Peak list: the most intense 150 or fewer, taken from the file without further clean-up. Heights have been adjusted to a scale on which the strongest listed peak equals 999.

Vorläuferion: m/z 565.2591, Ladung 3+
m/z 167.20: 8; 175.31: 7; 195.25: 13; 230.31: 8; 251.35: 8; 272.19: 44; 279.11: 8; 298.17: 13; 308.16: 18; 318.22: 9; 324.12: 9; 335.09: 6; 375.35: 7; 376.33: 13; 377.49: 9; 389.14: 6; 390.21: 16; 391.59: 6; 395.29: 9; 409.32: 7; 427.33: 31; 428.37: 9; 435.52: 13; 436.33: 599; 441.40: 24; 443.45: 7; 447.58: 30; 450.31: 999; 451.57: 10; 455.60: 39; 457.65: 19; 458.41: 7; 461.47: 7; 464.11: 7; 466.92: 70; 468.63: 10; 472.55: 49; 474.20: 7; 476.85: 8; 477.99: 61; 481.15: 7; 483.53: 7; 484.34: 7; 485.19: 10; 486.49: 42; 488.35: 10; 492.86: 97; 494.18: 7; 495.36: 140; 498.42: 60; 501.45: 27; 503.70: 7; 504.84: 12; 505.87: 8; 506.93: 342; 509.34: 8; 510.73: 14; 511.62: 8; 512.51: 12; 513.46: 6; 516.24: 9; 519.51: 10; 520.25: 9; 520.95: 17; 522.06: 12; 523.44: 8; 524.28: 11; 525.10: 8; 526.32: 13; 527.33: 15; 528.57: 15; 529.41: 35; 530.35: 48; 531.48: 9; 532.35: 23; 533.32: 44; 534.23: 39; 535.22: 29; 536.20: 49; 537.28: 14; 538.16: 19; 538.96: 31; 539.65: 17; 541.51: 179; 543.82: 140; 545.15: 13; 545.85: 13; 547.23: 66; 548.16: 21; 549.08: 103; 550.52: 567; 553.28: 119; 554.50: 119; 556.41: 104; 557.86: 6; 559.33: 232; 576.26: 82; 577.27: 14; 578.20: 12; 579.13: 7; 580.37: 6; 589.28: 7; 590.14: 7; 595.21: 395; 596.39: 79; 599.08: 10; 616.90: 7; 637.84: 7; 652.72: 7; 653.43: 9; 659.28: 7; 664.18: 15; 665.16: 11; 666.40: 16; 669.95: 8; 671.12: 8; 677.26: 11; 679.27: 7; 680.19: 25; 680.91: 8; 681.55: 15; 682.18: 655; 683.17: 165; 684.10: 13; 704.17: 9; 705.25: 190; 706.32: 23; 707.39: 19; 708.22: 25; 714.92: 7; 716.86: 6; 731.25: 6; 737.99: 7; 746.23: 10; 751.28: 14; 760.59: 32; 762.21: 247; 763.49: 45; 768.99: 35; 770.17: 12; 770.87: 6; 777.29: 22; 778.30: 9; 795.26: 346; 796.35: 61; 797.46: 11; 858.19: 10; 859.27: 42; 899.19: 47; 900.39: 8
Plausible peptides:
- [TMT6plex]-C[Carbamidomethyl]GEEGHLSPYC[Carbamidomethyl]R 0.99
PTMs: a TMT 6/10/11-plex tag on the N-terminus, carbamidomethylation on C1 and carbamidomethylation on C11
Calculated monoisotopic mass: 1692.7551 Da
Explained intensity: 57%
Bonds covered: 7 of 11
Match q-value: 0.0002
Source protein: Zinc finger CCHC domain-containing protein 3 (ZCCHC3, Q9NUD5)
Protein's organism: Homo sapiens
Residues whose order the peaks leave open: C1-E3, P9-Y10, C11-R12
Peaks accounted for: 450.31 = b6++, 495.36 = y8++, 506.93 = b7++, 550.52 = b8++, 559.33 = parent-H2O+++, 576.26 = b3, 577.27 = b3 isotope, 595.21 = y4, 596.39 = y4 isotope, 680.19 = b10++, 682.18 = y5, 683.17 = y5 isotope, 705.25 = b4, 706.32 = b4 isotope, 762.21 = b5, 777.29 = y6-H2O, 778.30 = y6-H2O isotope, 795.26 = y6, 796.35 = y6 isotope

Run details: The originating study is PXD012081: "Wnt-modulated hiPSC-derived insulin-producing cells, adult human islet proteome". Sample from Homo sapiens. Recorded for this sample: run type: fraction series; material: hiPSC-derived pancreatic endocrine cells and adult pancreatic islets (mixed in TMT pool); extract: basic pH reversed-phase peptide fraction. Digestion: trypsin. Which instrument and fragmentation? Orbitrap Fusion and CID. The fragment scans are low resolution (about ±0.5 m/z).